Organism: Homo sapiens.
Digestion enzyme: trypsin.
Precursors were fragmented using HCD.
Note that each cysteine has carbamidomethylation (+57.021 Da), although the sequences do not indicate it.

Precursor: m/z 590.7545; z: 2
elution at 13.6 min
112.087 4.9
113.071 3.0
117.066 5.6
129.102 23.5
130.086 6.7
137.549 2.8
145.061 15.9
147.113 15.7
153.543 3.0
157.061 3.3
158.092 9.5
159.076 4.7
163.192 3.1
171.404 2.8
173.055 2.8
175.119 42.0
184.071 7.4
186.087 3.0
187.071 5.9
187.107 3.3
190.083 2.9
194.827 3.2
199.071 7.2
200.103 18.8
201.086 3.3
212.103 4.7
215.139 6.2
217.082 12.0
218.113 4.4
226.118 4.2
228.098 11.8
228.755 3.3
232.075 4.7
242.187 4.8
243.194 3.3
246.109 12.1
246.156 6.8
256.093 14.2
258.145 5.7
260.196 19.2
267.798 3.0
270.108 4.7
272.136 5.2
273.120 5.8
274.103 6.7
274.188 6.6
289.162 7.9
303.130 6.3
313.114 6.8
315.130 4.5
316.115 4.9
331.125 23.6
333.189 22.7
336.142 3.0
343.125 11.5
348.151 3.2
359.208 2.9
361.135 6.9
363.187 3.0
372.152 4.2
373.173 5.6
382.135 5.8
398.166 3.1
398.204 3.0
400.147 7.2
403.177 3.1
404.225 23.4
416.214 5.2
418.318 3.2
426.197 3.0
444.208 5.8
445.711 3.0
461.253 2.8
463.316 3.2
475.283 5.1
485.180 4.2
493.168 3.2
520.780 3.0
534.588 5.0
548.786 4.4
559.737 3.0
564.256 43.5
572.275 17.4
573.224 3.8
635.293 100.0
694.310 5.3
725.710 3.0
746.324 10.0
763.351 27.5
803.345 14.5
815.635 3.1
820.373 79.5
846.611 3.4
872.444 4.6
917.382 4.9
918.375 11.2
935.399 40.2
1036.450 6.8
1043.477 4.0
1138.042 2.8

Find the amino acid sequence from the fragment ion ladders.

Charge 2+ and m/z 590.7545 put the neutral mass of the precursor at 1179.494 Da.

The y-ion series, read from the C-terminus, with a start of 19.018 (water plus a proton):
y1 175.119: +156.101 = R
y2 246.156: +71.037 = A
y3 333.189: +87.033 = S
y4 404.225: +71.036 = A
y5 564.256: +160.031 = C(+57.02)
y6 635.293: +71.037 = A
y7 763.351: +128.058 = Q
y8 820.373: +57.022 = G
y9 935.399: +115.026 = D
y10 1036.450: +101.051 = T
Delta (MH+ - last y): 144.05 = a gap that could be G + S

The b-ion series, read from the N-terminus, with a start of 1.007 (one proton):
b2 145.061: +144.054 = a gap that could be G + S
b3 246.109: +101.048 = T
b4 361.135: +115.026 = D

These singly charged ions give only part of the sequence: [144.054 Da]TDGQACASAR.

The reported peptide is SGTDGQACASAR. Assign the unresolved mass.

The gap of 144.054 is SG, calculated 144.053.
Total: 1179.494 Da calculated, 1179.494 Da from the precursor.

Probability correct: 99%
Assigned peaks: imm. R-NH3 112.087 | a2 117.066 | b2 145.061 | y1-NH3 158.092 | int(GT) 159.076 | int(DG) 173.055 | y1 175.119 | int(GQ) 186.087 | int(TD-H2O) 199.071 | int(QA) 200.103 | int(TD) 217.082 | a3 218.113 | b3-H2O 228.098 | int(AC) 232.075 | b3 246.109 | y2 246.156 | int(GTD-H2O) 256.093 | int(GTD) 274.103 | int(GTDG) 331.125 | y3 333.189 | b4-H2O 343.125 | b4 361.135 | int(DGQA) 372.152 | y7-H2O 2+ 373.173 | b5-H2O 400.147 | y4 404.225 | y5 564.256 | y6 635.293 | y7-NH3 746.324 | y7 763.351 | y8-NH3 803.345 | y8 820.373 | y9-H2O 917.382 | y9-NH3 918.375 | y9 935.399 | y10 1036.450